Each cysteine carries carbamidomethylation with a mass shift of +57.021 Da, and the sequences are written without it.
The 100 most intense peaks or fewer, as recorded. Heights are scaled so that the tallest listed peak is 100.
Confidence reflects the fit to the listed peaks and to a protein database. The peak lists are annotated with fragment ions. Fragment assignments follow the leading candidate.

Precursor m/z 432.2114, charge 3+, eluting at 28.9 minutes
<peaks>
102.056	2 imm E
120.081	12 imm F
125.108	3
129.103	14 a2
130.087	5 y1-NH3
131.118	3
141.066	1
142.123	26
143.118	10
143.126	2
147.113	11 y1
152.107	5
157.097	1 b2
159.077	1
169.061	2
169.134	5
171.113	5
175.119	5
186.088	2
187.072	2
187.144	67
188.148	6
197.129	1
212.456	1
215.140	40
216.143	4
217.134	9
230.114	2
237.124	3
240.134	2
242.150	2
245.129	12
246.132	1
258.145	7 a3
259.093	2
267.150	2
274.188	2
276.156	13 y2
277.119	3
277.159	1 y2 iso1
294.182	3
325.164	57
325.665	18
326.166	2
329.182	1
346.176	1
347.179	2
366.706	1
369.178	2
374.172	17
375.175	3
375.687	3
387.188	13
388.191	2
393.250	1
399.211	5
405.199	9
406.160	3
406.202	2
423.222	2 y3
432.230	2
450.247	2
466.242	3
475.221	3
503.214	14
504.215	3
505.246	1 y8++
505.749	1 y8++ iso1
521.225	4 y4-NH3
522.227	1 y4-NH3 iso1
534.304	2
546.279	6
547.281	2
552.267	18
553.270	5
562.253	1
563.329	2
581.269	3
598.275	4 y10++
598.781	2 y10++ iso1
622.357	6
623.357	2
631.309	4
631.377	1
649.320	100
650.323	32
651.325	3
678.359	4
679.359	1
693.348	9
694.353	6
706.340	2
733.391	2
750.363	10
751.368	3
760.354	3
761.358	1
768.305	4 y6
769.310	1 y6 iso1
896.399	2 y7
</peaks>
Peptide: VGELKDDDFEK, 90%
Formula: C56H87N13O22 | Error: +2.7 ppm | Cleavages seen: 8 of 10 | Protein: Dual specificity mitogen-activated protein kinase kinase 1 (Map2k1, P31938) | Residues: 60-70 | Organism: Mus musculus | Precursor neutral mass: 1293.612 Da

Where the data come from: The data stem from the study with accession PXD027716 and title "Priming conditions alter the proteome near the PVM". The sample was sourced from Mus musculus. Experimental condition: strain: T. gondii ME49 expressing GFP and luciferase; material: bone marrow-derived dendritic cells; treatment: Toxoplasma gondii infection; time: 2 h post-infection. Digestion protease: trypsin. For these measurements the instrument was Q Exactive HF and fragmentation was done by HCD.